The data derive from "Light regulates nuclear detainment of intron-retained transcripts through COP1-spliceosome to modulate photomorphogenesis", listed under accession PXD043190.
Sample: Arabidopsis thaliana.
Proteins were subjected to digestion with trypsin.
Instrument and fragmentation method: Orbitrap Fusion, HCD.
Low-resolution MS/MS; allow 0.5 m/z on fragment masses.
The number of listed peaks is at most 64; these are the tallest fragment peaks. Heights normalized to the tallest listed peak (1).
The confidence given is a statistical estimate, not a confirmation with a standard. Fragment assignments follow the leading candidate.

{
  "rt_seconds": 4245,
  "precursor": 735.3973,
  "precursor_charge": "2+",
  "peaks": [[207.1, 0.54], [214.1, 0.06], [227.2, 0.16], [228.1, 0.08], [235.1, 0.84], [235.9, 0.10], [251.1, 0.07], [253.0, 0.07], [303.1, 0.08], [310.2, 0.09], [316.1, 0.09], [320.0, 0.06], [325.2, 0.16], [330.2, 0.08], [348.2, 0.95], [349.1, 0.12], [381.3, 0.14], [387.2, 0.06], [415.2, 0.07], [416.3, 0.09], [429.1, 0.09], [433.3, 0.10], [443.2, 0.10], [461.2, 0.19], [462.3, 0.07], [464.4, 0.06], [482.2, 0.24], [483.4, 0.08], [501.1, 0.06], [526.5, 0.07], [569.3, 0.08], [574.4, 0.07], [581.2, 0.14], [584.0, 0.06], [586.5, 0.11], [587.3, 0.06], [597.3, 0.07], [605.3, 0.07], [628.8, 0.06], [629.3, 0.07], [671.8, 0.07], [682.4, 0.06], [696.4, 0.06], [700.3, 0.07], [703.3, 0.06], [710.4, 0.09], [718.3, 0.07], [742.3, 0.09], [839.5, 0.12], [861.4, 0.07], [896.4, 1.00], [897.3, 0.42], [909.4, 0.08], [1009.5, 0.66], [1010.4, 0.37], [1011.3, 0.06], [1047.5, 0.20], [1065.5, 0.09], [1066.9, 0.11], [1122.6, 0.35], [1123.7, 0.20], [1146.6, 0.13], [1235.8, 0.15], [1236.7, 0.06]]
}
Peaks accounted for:
207.1 → a2
235.1 → b2
310.2 → y2
320.0 → a3
330.2 → b3-H2O
348.2 → b3
381.3 → y3
433.3 → a4
443.2 → b4-H2O
461.2 → b4
462.3 → b4 13C
464.4 → y4-H2O
482.2 → y4
483.4 → y4 13C
574.4 → b5
581.2 → y5
710.4 → y6
839.5 → y7
861.4 → a8
896.4 → y8
897.3 → y8 13C
1009.5 → y9
1010.4 → y9 13C
1122.6 → y10
1123.7 → y10 13C
1235.8 → y11
1236.7 → y11 13C
ID: SFLLLGEEVTAYK - near certain
Modified residues: none | Elemental formula: C69H108N14O21 | Monoisotopic mass: 1468.7813 Da | Precursor error: -0.9 ppm | Bonds covered: 10 of 12 | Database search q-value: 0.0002 | Termini: one end was not made by the enzyme | Residues the ladder does not order: S1-F2, Y12-K13